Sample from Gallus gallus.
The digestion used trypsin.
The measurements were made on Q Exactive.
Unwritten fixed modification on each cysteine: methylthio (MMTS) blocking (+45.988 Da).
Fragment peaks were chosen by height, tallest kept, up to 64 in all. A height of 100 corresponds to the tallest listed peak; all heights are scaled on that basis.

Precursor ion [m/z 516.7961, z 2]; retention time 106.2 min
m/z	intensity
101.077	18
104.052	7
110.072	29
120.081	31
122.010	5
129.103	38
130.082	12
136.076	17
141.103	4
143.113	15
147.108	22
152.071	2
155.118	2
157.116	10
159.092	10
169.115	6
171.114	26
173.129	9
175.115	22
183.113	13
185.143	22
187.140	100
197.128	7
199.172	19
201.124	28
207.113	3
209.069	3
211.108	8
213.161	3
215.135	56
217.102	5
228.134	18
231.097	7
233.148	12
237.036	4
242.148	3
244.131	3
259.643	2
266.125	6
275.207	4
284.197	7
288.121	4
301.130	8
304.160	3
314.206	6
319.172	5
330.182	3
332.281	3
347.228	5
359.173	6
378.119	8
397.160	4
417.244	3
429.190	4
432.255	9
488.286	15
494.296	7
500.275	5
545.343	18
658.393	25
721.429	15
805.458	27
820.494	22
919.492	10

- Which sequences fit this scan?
  LNFGLALER (0.99)

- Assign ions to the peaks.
  120.081 -> immonium F, 211.108 -> b2-NH3, 228.134 -> b2, 304.160 -> y2, 417.244 -> y3, 488.286 -> y4, 658.393 -> y6, 805.458 -> y7, 919.492 -> y8

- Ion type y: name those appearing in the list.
  y2, y3, y4, y6, y7 and y8.

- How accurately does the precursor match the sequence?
  The calculated m/z is 516.7955, so the error is +1.2 ppm.

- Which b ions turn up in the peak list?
  b2.